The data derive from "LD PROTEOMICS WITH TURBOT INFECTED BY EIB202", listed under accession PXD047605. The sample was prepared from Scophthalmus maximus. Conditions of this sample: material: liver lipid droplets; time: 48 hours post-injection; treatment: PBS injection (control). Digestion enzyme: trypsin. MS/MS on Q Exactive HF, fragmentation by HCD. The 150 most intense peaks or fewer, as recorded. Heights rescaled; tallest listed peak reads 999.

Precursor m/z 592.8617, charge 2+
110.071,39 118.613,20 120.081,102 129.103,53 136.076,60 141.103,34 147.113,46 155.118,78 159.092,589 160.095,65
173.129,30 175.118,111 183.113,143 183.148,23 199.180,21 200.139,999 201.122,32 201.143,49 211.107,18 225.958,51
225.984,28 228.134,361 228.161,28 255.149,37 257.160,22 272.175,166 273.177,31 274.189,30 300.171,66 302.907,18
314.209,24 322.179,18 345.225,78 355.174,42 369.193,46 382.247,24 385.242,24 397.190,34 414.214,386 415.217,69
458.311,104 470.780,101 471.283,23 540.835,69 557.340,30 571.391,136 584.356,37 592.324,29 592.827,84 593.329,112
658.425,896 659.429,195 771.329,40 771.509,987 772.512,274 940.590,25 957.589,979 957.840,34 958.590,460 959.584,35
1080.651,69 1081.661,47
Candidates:
* NLWISLLAVR (prob. 99%)
Molecular formula: C56H93N15O13 | Error: +0.9 ppm | Intensity explained: 84% | Termini: one end was not made by the enzyme | Order taken from the database: N1-L2
Assignments: y1 at 175.118; y2 at 274.189; y3 at 345.225; y4 at 458.311; y5 at 571.391; y6 at 658.425; y7 at 771.509; y8 at 957.589; b2 at 228.134; b3 at 414.214; y2-NH3 at 257.160; y8-NH3²⁺ at 470.780; b2-NH3 at 211.107; b3-NH3 at 397.190; a2 at 200.139; internal-IS-CO at 173.129; internal-IS-H2O at 183.113; internal-IS at 201.122; internal-LW-CO at 272.175; internal-LW at 300.171; internal-ISL at 314.209; internal-SLLA at 385.242; Imm-W at 159.092; Imm-W 13C at 160.095; a2 13C at 201.143; internal-LW-CO 13C at 273.177; b3 13C at 415.217; y8-NH3²⁺ 13C at 471.283; y6 13C at 659.429; y7 13C at 772.512; y8 13C at 958.590